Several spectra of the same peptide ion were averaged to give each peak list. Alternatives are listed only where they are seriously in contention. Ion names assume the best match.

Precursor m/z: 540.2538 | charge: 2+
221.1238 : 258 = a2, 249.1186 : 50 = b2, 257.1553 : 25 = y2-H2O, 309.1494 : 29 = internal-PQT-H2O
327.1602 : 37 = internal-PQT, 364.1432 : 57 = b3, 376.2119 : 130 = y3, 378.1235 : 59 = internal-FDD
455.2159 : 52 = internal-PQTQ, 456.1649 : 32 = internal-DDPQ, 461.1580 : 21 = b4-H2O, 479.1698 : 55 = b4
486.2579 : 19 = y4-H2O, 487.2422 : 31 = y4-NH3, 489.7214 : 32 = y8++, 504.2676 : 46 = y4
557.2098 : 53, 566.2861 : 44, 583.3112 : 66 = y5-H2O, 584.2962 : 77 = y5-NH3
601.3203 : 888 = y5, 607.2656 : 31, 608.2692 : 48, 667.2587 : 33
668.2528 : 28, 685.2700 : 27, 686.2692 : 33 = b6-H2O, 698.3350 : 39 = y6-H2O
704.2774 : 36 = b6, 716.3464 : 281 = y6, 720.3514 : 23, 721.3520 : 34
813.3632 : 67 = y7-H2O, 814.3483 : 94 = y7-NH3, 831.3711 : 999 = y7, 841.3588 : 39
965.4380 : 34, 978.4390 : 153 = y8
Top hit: TFDDPQTQK (near certain)
Calculated monoisotopic mass: 1078.4931 Da; Bonds covered: 6 of 8

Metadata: Sampled organism(s): Zea mays. Peptide fragmentation: CID.